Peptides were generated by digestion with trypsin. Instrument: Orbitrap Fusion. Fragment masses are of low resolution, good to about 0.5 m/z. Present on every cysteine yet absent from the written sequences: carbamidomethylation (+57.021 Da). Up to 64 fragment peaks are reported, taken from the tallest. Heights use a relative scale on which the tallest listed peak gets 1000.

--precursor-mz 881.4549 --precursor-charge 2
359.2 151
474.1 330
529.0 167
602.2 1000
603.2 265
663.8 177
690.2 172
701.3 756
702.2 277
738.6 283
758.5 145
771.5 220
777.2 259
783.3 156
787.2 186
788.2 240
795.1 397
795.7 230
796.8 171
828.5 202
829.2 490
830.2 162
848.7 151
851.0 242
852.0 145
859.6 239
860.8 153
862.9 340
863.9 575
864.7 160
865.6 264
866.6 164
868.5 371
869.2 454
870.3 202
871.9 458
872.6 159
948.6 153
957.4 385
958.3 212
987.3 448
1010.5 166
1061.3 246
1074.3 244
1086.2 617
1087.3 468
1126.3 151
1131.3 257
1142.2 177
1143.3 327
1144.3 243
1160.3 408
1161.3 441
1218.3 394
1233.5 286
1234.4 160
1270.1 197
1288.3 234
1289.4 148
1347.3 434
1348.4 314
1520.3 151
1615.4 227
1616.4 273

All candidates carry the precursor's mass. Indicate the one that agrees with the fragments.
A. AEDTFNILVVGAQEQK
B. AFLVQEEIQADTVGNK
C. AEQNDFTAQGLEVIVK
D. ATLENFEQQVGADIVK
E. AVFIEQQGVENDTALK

D, which is ATLENFEQQVGADIVK.

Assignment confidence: near certain
Interpreted peaks:
m/z 359.2: y_3 +IVK
m/z 474.1: y_4 +D
m/z 602.2: y_6 +GA
m/z 701.3: y_7 +V
m/z 829.2: y_8 +Q
m/z 957.4: y_9 +Q
m/z 1086.2: y_10 +E
m/z 1233.5: y_11 +F
m/z 1347.3: y_12 +N
m/z 795.1: y_14^2+ +LE
m/z 529.0: b_5
m/z 1061.3: b_9
m/z 1160.3: b_10 +V
m/z 787.2: b_7-18
m/z 788.2: b_7-17
m/z 777.2: a_7
m/z 872.6: p-18^2+
m/z 603.2: y_6 isotope
m/z 702.2: y_7 isotope
m/z 830.2: y_8 isotope
m/z 958.3: y_9 isotope
m/z 1087.3: y_10 isotope
m/z 1234.4: y_11 isotope
m/z 1348.4: y_12 isotope